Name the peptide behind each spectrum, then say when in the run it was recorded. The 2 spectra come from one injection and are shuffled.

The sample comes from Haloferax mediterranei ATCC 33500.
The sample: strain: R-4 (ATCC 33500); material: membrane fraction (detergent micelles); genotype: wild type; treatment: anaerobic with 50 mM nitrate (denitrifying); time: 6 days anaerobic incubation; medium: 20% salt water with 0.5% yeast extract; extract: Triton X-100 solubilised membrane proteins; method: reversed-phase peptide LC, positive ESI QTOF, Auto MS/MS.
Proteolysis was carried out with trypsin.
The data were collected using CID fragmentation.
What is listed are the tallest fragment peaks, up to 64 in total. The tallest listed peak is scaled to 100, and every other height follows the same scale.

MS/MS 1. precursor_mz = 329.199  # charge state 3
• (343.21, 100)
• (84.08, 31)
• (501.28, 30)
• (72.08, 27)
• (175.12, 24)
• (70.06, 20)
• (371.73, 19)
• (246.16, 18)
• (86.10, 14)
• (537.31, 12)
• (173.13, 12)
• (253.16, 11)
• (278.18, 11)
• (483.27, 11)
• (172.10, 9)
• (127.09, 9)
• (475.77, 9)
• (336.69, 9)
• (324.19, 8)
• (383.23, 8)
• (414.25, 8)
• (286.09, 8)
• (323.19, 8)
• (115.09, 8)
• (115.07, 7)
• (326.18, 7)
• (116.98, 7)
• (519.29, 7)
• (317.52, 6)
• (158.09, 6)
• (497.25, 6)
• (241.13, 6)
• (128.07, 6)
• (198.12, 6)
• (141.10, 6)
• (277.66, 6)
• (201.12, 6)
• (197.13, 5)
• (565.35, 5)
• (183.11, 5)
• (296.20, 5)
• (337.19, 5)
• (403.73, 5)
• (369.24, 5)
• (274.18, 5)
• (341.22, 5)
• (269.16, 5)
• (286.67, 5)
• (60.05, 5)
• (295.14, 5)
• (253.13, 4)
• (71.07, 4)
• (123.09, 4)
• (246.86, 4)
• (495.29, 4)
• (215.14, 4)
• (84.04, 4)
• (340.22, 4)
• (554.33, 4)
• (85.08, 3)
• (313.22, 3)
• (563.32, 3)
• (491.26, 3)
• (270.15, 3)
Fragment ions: 70.06 imm. P; 71.07 imm. P isotope; 72.08 imm. V; 86.10 imm. L/I; 115.07 y2-NH3++; 158.09 y1-NH3+; 172.10 y3++; 173.13 a2+; 175.12 y1+; 201.12 b2+; 215.14 internal-TL; 246.16 y2+; 277.66 b5-H2O++; 286.67 b5++; 296.20 b3-H2O+; 323.19 precursor-H2O+++; 326.18 y3-NH3+; 336.69 y6++; 343.21 y3+; 414.25 y4+; 483.27 y5-H2O+; 501.28 y5+; 554.33 b5-H2O+
Top candidate: VTLK[Carbamyl]SAPAR [strong, 85%]
RT (min): 27.7

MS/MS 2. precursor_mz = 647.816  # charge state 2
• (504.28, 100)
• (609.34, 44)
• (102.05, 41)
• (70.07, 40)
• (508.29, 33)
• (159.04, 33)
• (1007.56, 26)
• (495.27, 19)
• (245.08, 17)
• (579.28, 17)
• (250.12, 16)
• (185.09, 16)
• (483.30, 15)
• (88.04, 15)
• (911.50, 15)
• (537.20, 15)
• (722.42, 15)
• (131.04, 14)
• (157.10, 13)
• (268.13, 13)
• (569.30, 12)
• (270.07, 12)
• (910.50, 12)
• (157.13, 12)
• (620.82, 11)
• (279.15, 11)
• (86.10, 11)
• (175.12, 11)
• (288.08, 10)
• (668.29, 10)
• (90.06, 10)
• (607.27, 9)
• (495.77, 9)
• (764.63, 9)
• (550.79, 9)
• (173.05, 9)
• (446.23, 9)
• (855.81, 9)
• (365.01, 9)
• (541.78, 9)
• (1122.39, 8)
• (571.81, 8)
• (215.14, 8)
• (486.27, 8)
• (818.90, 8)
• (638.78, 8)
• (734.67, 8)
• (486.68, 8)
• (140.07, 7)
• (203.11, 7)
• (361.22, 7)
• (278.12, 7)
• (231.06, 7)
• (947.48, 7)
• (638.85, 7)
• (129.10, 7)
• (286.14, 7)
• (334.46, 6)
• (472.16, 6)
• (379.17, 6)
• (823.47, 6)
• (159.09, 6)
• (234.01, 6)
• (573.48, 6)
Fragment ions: 70.07 imm. P; 86.10 imm. L/I; 88.04 imm. D; 102.05 imm. E; 131.04 a1+; 157.10 internal-PS-CO; 159.04 b1+; 175.12 y1+; 185.09 internal-PS; 215.14 internal-TL; 270.07 b2-H2O+; 288.08 b2+; 361.22 y3+; 472.16 b4+; 495.27 y9-H2O++; 495.77 y9-NH3++; 504.28 y9++; 508.29 y4+; 609.34 y5+; 668.29 b6-H2O+; 722.42 y6+; 823.47 y7+; 910.50 y8+; 1007.56 y9+
Top candidate: [Carbamyl]-DEPSTLTFSVR [strong, 85%]
RT (min): 64.5